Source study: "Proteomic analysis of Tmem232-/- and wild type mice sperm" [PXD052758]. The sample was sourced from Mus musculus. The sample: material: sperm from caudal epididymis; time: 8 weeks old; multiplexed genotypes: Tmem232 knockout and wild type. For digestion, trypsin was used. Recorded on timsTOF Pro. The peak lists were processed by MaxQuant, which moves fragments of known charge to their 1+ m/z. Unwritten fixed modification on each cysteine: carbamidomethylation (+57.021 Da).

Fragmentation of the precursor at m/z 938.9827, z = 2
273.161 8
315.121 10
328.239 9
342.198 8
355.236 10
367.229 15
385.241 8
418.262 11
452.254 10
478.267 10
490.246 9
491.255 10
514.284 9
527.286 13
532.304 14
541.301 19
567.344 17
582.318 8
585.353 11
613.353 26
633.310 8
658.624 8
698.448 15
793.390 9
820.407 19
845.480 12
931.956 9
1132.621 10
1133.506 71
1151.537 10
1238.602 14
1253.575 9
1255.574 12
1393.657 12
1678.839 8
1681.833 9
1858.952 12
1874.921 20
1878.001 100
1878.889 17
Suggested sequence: GLTLVELW(+15.99)EGSSVDDIK
ID confidence: 0.40
Competing matches: other (0.60)
Measured neutral mass: 1875.951 Da
Ion assignments:
| m/z | ion |
|---|---|
| 490.246 | y4 |
| 820.407 | y8 |
| 1151.537 | y10 |
| 1393.657 | y12 |
| 385.241 | b4 |
| 613.353 | b6 |
| 1133.506 | y10-H2O |
| 367.229 | b4-H2O |